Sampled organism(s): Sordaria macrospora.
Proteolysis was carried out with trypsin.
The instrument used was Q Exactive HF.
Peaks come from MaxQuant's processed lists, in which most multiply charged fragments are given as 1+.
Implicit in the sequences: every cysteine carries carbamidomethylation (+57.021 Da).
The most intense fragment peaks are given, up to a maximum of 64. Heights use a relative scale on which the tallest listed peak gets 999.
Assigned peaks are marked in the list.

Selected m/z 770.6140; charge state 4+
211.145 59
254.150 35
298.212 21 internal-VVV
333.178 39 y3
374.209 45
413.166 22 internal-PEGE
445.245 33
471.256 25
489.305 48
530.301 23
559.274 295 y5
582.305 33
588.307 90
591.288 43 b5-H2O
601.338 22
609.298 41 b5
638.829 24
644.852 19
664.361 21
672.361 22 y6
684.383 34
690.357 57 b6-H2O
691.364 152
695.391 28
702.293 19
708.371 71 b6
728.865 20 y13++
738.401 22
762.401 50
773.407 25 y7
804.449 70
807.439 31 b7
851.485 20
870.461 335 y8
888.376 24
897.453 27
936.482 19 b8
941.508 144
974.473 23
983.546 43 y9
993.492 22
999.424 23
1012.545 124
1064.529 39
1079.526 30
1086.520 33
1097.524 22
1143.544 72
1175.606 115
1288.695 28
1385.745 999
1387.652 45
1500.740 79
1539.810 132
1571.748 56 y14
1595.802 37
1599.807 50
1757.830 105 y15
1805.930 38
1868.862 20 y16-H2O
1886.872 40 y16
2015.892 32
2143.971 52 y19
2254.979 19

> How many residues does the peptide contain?
It contains 27 residues.

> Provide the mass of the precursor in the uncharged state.
3078.427 Da. Working: subtract the proton mass 1.00728 from the m/z, then multiply by 4.

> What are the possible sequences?
EKDHVVVEGAEEWDDDDKLPTIPEGEK
Match confidence: confident